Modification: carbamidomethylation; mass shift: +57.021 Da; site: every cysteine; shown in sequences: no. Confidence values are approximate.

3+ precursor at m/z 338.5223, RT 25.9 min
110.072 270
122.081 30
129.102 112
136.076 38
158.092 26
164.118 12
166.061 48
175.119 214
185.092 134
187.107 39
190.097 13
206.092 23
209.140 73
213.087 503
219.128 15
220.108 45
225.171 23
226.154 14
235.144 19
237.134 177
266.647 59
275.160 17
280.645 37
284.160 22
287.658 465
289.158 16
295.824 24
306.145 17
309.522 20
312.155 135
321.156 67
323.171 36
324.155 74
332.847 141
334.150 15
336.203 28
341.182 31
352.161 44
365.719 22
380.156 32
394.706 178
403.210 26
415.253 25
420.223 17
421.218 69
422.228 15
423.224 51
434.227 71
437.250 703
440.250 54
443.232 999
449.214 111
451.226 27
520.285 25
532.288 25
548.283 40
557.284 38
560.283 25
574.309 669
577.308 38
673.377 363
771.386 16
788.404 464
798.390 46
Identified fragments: [(175.119, "y1 +R"), (437.250, "y3 +VY"), (219.128, "y3++"), (574.309, "y4 +H"), (287.658, "y4++"), (673.377, "y5 +V"), (788.404, "y6 +D"), (394.706, "y6++"), (443.232, "y7++ +P"), (295.824, "y7+++"), (226.154, "b2 +KP"), (341.182, "b3 +D"), (440.250, "b4 +V"), (577.308, "b5 +H"), (289.158, "b5++"), (420.223, "b7++ +VY"), (158.092, "y1-NH3"), (321.156, "y2-NH3"), (557.284, "y4-NH3"), (434.227, "y7-H2O++"), (323.171, "b3-H2O"), (324.155, "b3-NH3"), (423.224, "b4-NH3"), (560.283, "b5-NH3"), (280.645, "b5-NH3++"), (332.847, "precursor-NH3+++"), (185.092, "int PD-CO"), (209.140, "int VH-CO"), (213.087, "int PD"), (237.134, "int VH"), (312.155, "int PDV"), (336.203, "int VHV"), (352.161, "int DVH"), (449.214, "int PDVH"), (548.283, "int PDVHV"), (110.072, "immonium H"), (136.076, "immonium Y")]
Suggested sequence: KPDVHVYR - almost certain, 99%
Modifications: none; Chemical formula: C46H72N14O12; Theoretical neutral mass: 1012.5454 Da; Intensity explained: 88%; Cleavages seen: 6 of 7; Organism: Homo sapiens; Precursor neutral mass: 1012.545 Da

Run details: Sample from Homo sapiens. MS/MS fragmentation: HCD.